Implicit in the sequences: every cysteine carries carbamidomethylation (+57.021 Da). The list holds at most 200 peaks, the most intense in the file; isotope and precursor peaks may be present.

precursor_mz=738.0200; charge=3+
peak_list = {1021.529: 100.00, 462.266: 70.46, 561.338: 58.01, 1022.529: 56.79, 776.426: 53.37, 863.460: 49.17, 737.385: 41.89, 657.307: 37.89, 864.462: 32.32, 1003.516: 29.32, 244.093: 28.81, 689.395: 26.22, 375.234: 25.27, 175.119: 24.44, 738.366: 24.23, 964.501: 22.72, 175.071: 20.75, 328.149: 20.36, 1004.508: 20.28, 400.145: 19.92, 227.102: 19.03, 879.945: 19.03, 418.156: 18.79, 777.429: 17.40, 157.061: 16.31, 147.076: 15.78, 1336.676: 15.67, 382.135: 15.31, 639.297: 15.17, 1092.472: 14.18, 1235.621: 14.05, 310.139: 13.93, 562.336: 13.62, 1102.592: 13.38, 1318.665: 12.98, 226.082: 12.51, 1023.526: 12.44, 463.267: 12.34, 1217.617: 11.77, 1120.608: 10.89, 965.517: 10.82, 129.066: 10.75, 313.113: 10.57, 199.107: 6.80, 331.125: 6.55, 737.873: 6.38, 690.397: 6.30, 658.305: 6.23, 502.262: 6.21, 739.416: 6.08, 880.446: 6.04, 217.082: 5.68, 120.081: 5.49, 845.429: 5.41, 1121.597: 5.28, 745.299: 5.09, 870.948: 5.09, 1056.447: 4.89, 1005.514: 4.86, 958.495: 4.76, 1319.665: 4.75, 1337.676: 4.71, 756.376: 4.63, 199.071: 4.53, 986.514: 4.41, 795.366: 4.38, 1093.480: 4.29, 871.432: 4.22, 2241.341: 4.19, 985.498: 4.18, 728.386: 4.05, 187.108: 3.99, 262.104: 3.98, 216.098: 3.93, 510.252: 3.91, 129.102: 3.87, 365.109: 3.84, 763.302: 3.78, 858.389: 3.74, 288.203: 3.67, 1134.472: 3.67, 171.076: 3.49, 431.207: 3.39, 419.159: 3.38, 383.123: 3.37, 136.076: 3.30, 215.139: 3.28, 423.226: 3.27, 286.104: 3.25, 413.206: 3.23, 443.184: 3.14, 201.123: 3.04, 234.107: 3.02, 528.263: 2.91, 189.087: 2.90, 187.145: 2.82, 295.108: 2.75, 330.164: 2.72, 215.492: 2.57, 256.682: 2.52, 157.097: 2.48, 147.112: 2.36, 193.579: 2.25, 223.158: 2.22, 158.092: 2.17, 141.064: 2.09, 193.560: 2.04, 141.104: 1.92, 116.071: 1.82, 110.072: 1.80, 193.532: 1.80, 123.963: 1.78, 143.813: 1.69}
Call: SSSSSPETLTDVGTSSQVSSLR
Chance of being right: 90%
Other possibilities: none
PTMs: none
Intensity explained: 76%
Bond coverage: 16 of 21
From protein: Protein FAM221A (FAM221A, A4D161)
Protein's organism: Homo sapiens
Observed mass: 2211.038 Da
Residues the ladder does not order: S4-T8
Fragment matches:
1021.529  y10
462.266  y4
561.338  y5
1022.529  y10 13C
776.426  y7
863.460  y8
657.307  internal-PETLTD
864.462  y8 13C
1003.516  y10-H2O
244.093  b3-H2O
689.395  y6
375.234  y3
175.119  y1
964.501  y9
175.071  b2
328.149  internal-PET
227.102  internal-PE
879.945  y17-H2O++
418.156  b5-H2O
777.429  y7 13C
157.061  b2-H2O
147.076  a2
1336.676  y13
1092.472  b11
1235.621  y12
310.139  internal-PET-H2O
562.336  y5 13C
1102.592  y11-H2O
1318.665  y13-H2O
1023.526  y10 13C2
463.267  y4 13C
1217.617  y12-H2O
1120.608  y11
199.107  internal-PE-CO
331.125  b4-H2O
690.397  y6 13C
658.305  internal-PETLTD 13C
502.262  y10-H2O++
880.446  y17-H2O++ 13C
217.082  internal-TD
745.299  b8-H2O
1319.665  y13-H2O 13C
1337.676  y13 13C
199.071  internal-TD-H2O
1093.480  b11 13C
187.108  internal-VS
262.104  b3
216.098  internal-SQ
129.102  internal-VG-CO
763.302  b8
858.389  b9-H2O
288.203  y2
171.076  internal-TS-H2O
419.159  b5-H2O 13C
215.139  internal-TL
423.226  y8-H2O++
201.123  internal-SL
234.107  a3
189.087  internal-TS
187.145  internal-TL-CO
330.164  internal-LTD
157.097  internal-VG
158.092  y1-NH3

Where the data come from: The specimen is from Homo sapiens. Precursors were fragmented using HCD.